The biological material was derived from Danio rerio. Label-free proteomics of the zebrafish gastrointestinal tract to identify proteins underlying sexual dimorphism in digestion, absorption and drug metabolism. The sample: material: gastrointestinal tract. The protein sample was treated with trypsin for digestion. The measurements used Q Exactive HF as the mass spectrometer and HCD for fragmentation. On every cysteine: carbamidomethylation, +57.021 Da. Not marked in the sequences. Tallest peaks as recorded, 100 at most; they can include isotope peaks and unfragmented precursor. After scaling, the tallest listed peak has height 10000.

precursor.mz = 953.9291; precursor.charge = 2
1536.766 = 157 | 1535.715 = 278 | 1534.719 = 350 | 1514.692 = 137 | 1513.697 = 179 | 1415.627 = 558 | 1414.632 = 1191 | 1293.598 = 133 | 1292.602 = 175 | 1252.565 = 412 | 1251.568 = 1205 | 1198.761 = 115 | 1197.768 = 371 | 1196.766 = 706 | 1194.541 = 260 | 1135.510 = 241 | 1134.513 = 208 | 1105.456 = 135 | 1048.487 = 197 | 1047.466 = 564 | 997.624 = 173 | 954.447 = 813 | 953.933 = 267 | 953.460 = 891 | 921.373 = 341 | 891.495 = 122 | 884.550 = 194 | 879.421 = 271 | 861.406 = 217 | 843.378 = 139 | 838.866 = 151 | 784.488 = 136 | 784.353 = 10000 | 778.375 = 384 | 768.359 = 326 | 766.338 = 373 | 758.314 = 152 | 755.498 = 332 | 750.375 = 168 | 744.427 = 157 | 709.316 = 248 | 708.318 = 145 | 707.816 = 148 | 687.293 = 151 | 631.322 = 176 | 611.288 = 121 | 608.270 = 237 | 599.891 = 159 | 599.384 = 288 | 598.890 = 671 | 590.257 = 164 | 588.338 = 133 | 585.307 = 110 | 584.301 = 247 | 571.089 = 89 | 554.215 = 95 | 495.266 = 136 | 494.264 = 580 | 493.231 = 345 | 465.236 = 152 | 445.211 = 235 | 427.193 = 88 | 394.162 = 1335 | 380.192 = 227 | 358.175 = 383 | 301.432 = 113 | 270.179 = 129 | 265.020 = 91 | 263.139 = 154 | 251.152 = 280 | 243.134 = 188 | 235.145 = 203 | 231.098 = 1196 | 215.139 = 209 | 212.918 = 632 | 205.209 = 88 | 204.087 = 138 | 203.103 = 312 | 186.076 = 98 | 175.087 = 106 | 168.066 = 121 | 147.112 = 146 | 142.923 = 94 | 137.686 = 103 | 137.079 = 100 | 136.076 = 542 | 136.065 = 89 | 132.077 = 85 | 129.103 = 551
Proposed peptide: TEYVYGFGETEHPSYK
Match probability: 99%
Modified residues: none; Theoretical neutral mass: 1905.8421 Da; Precursor mass error: +0.8 ppm; Share of listed intensity explained: 30%; Backbone bonds with an ion: 10 of 15; Protein: Sucrase-isomaltase, intestinal (si, A0AC58HWA7); Protein's organism: Danio rerio; Observed mass: 1905.844 Da; Order taken from the database: T1-E2, G8-E9, T10-E11, P13-Y15
Peak labels: 129.103 y1-H2O, 136.076 Imm-Y, 137.079 Imm-Y M+1, 147.112 y1, 203.103 a2, 231.098 b2, 394.162 b3, 465.236 a4, 493.231 b4, 494.264 y4, 495.266 y4 M+1, 631.322 y5, 707.816 y12++, 708.318 y12++ M+1, 861.406 y7, 953.933 prec++, 1047.466 y9, 1194.541 y10, 1251.568 y11, 1252.565 y11 M+1, 1414.632 y12, 1415.627 y12 M+1, 1513.697 y13, 1514.692 y13 M+1